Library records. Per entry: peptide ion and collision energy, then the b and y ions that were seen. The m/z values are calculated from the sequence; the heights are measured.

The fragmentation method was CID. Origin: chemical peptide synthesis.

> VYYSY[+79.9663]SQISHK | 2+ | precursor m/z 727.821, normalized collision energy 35
263.139 <13%> <b2>
284.172 <2%> <y2>
371.204 <68%> <y3>
426.202 <4%> <b3>
471.708 <4%> <y7²⁺>
484.288 <91%> <y4>
513.234 <6%> <b4>
515.224 <9%> <y8²⁺>
596.755 <100%> <y9²⁺>
612.346 <18%> <y5>
654.768 <13%> <b10²⁺>
678.287 <47%> <y10²⁺>
699.378 <31%> <y6>
756.264 <2%> <b5>
942.408 <19%> <y7>
971.355 <5%> <b7>
1029.440 <47%> <y8>
1084.439 <8%> <b8>
1171.471 <1%> <b9>
1192.503 <35%> <y9>
1308.530 <7%> <b10>
1355.567 <1%> <y10>

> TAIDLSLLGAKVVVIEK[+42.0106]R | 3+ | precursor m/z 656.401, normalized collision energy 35
286.176 <7%> <b3>
294.179 <9%> <y4²⁺>
343.713 <18%> <y5²⁺>
345.224 <16%> <y2>
393.248 <31%> <y6²⁺>
401.203 <8%> <b4>
474.267 <52%> <y3>
506.829 <6%> <y8²⁺>
514.287 <11%> <b5>
542.348 <44%> <y9²⁺>
570.859 <26%> <y10²⁺>
587.351 <78%> <y4>
591.858 <81%> <b12²⁺>
601.319 <6%> <b6>
627.401 <30%> <y11²⁺>
641.392 <97%> <b13²⁺>
683.943 <10%> <y12²⁺>
686.420 <91%> <y5>
690.927 <62%> <b14²⁺>
714.403 <5%> <b7>
727.459 <26%> <y13²⁺>
747.469 <29%> <b15²⁺>
784.001 <22%> <y14²⁺>
785.488 <70%> <y6>
811.990 <9%> <b16²⁺>
827.487 <19%> <b8>
841.514 <54%> <y15²⁺>
884.509 <17%> <b9>
897.043 <6%> <b17²⁺>
898.056 <100%> <y16²⁺>
933.575 <5%> <y17²⁺>
955.546 <19%> <b10>
1012.651 <1%> <y8>
1083.641 <13%> <b11>
1182.709 <38%> <b12>
1281.778 <17%> <b13>
1380.846 <5%> <b14>

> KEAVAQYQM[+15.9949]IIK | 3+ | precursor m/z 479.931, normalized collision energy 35
147.113 <13%> <y1>
187.144 <1%> <y3²⁺>
214.629 <2%> <b4²⁺>
250.147 <3%> <b5²⁺>
258.145 <4%> <b2>
260.197 <11%> <y2>
260.662 <3%> <y4²⁺>
314.177 <17%> <b6²⁺>
324.691 <5%> <y5²⁺>
329.182 <3%> <b3>
373.281 <11%> <y3>
395.708 <10%> <b7²⁺>
406.223 <29%> <y6²⁺>
428.250 <22%> <b4>
459.738 <18%> <b8²⁺>
470.252 <41%> <y7²⁺>
499.287 <25%> <b5>
505.771 <10%> <y8²⁺>
520.316 <16%> <y4>
533.255 <8%> <b9²⁺>
555.305 <4%> <y9²⁺>
589.797 <28%> <b10²⁺>
590.823 <30%> <y10²⁺>
627.346 <31%> <b6>
646.339 <100%> <b11²⁺>
648.375 <30%> <y5>
655.345 <20%> <y11²⁺>
790.409 <4%> <b7>
811.438 <38%> <y6>

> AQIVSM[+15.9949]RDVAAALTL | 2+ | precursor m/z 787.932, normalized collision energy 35
233.150 <2%> <y2>
313.187 <1%> <b3>
346.234 <5%> <y3>
417.271 <3%> <y4>
488.308 <3%> <y5>
544.282 <4%> <b10²⁺>
559.345 <5%> <y6>
579.800 <20%> <b11²⁺>
615.319 <67%> <b12²⁺>
658.413 <5%> <y7>
671.861 <48%> <b13²⁺>
722.385 <100%> <b14²⁺>
802.424 <1%> <b7>
917.451 <2%> <b8>
929.541 <1%> <y9>
1016.519 <12%> <b9>
1087.556 <14%> <b10>
1158.594 <23%> <b11>
1163.609 <3%> <y11>
1229.631 <23%> <b12>
1262.677 <1%> <y12>
1342.715 <6%> <b13>

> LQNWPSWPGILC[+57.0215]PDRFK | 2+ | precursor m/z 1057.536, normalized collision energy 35
356.193 <6%> <b3>
450.282 <11%> <y3>
542.272 <8%> <b4>
601.821 <2%> <y10²⁺>
639.325 <1%> <b5>
662.362 <17%> <y5>
694.861 <4%> <y11²⁺>
726.357 <2%> <b6>
738.377 <2%> <y12²⁺>
786.903 <26%> <y13²⁺>
822.393 <21%> <y6>
879.943 <12%> <y14²⁺>
912.436 <14%> <b7>
935.477 <18%> <y7>
936.964 <21%> <y15²⁺>
984.483 <5%> <b16²⁺>
1000.994 <2%> <y16²⁺>
1009.489 <1%> <b8>
1048.561 <12%> <y8>
1105.582 <5%> <y9>
1179.595 <4%> <b10>
1202.635 <100%> <y10>
1292.679 <4%> <b11>
1388.714 <12%> <y11>
1452.709 <4%> <b12>
1475.746 <10%> <y12>
1572.799 <89%> <y13>
1664.789 <4%> <b14>
1758.878 <4%> <y14>
1872.921 <4%> <y15>

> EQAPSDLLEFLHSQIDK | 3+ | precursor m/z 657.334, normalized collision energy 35
494.267 <2%> <y8²⁺>
558.788 <3%> <y9²⁺>
615.330 <3%> <y10²⁺>
671.872 <3%> <y11²⁺>
729.385 <4%> <y12²⁺>
772.901 <8%> <y13²⁺>
821.428 <100%> <y14²⁺>
856.946 <33%> <y15²⁺>

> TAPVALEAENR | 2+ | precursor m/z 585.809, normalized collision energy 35
289.162 <2%> <y2>
369.213 <1%> <b4>
418.204 <4%> <y3>
440.250 <3%> <b5>
489.242 <5%> <y4>
499.767 <100%> <y9²⁺>
535.285 <2%> <y10²⁺>
553.334 <4%> <b6>
618.284 <7%> <y5>
682.377 <3%> <b7>
731.368 <6%> <y6>
753.414 <2%> <b8>
802.405 <5%> <y7>
882.457 <2%> <b9>
998.527 <6%> <y9>

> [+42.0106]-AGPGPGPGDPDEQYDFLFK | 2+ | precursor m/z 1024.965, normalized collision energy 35
407.265 <1%> <y3>
554.334 <2%> <y4>
669.361 <2%> <y5>
748.326 <1%> <b9>
785.857 <1%> <y13²⁺>
832.424 <1%> <y6>
862.894 <19%> <y15²⁺>
939.931 <37%> <y17²⁺>
960.483 <2%> <y7>
968.442 <100%> <y18²⁺>
1089.525 <2%> <y8>
1301.605 <12%> <y10>
1380.570 <1%> <b14>
1416.632 <1%> <y11>
1570.706 <3%> <y13>
1642.666 <1%> <b16>
1724.780 <1%> <y15>

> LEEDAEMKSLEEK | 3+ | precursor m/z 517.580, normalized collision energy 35
243.134 <17%> <b2>
259.645 <1%> <y4²⁺>
276.155 <6%> <y2>
372.177 <2%> <b3>
432.728 <10%> <y7²⁺>
487.203 <3%> <b4>
497.250 <2%> <y8²⁺>
532.768 <8%> <y9²⁺>
558.241 <1%> <b5>
590.282 <9%> <y10²⁺>
605.314 <4%> <y5>
638.292 <3%> <b11²⁺>
654.803 <100%> <y11²⁺>
687.283 <3%> <b6>
702.814 <1%> <b12²⁺>
719.324 <61%> <y12²⁺>
733.409 <2%> <y6>
818.324 <1%> <b7>
864.450 <2%> <y7>
1033.451 <2%> <b9>

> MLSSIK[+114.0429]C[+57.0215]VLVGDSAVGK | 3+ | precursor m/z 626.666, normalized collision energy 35
204.134 <5%> <y2>
231.140 <1%> <y5²⁺>
245.132 <15%> <b2>
288.653 <3%> <y6²⁺>
303.203 <6%> <y3>
317.164 <1%> <y7²⁺>
332.164 <5%> <b3>
366.698 <8%> <y8²⁺>
374.240 <5%> <y4>
419.196 <5%> <b4>
423.240 <9%> <y9²⁺>
461.272 <15%> <y5>
467.728 <4%> <b7²⁺>
472.774 <8%> <y10²⁺>
517.262 <17%> <b8²⁺>
532.280 <25%> <b5>
552.790 <10%> <y11²⁺>
573.804 <24%> <b9²⁺>
576.299 <25%> <y6>
633.320 <62%> <y7>
651.849 <14%> <b11²⁺>
673.858 <30%> <y12²⁺>
709.363 <5%> <b12²⁺>
730.401 <9%> <y13²⁺>
732.389 <73%> <y8>
752.879 <14%> <b13²⁺>
774.418 <44%> <b6>
788.397 <8%> <b14²⁺>
817.433 <100%> <y15²⁺>
837.931 <10%> <b15²⁺>
845.473 <27%> <y9>
866.442 <10%> <b16²⁺>
873.975 <28%> <y16²⁺>
934.448 <3%> <b7>
944.541 <2%> <y10>
1033.517 <6%> <b8>
1146.601 <5%> <b9>
1245.669 <2%> <b10>

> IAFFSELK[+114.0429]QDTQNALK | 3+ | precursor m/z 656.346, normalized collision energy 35
287.171 <2%> <y5²⁺>
332.197 <2%> <b3>
459.238 <2%> <y8²⁺>
479.265 <1%> <b4>
566.297 <1%> <b5>
573.336 <2%> <y5>
580.307 <4%> <y9²⁺>
589.814 <5%> <b9²⁺>
636.849 <4%> <y10²⁺>
647.327 <2%> <b10²⁺>
674.383 <2%> <y6>
695.340 <1%> <b6>
744.886 <19%> <y12²⁺>
789.410 <4%> <y7>
808.424 <1%> <b7>
818.420 <13%> <y13²⁺>
818.902 <12%> <b13²⁺>
891.955 <100%> <y14²⁺>
910.963 <1%> <b15²⁺>
917.469 <3%> <y8>
927.473 <7%> <y15²⁺>
1050.562 <1%> <b8>

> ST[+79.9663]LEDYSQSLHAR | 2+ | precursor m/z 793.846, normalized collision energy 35
246.156 <10%> <y2>
382.137 <2%> <b3>
383.215 <39%> <y3>
481.246 <6%> <y8²⁺>
496.299 <20%> <y4>
511.180 <10%> <b4>
538.760 <6%> <y9²⁺>
583.331 <47%> <y5>
603.281 <26%> <y10²⁺>
626.207 <10%> <b5>
659.823 <100%> <y11²⁺>
706.790 <2%> <b12²⁺>
711.390 <27%> <y6>
750.330 <5%> <y12²⁺>
798.422 <24%> <y7>
961.485 <54%> <y8>
1076.512 <37%> <y9>
1091.393 <1%> <b9>
1205.555 <15%> <y10>
1341.536 <5%> <b11>
1412.573 <6%> <b12>